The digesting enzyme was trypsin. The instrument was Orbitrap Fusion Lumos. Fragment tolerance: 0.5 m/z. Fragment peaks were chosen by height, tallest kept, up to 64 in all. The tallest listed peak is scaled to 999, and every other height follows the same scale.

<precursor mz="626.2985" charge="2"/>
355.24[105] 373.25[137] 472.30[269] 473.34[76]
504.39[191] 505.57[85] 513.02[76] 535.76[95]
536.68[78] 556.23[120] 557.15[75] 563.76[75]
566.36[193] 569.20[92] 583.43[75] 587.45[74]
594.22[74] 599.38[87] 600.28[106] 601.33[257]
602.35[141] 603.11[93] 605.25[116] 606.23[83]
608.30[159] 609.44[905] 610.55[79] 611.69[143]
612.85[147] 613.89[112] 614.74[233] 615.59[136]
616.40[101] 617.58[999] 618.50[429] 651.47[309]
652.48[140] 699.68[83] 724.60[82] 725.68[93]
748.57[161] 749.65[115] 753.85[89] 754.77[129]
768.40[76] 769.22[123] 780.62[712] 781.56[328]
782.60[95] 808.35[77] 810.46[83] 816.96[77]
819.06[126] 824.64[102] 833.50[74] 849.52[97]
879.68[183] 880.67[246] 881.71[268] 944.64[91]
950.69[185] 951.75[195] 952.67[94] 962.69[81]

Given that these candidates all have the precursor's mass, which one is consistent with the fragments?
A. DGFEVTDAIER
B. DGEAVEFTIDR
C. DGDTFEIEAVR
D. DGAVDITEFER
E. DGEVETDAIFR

Pick B, DGEAVEFTIDR. Compare the matched b and y ions: 2 for A, 12 for B, 3 for C, 2 for D and 3 for E.

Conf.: high, 99%
Fragment ions: 617.58 = prec-H2O^2+ | 780.62 = y6 | 781.56 = y6 13C | 651.47 = y5 | 472.30 = b5 | 601.33 = b6 | 504.39 = y4 | 950.69 = y8 | 879.68 = y7 | 652.48 = y5 13C | 373.25 = b4 | 355.24 = b4-H2O | 849.52 = b8 | 944.64 = b9-H2O | 505.57 = y4 13C | 473.34 = b5 13C | 583.43 = b6-H2O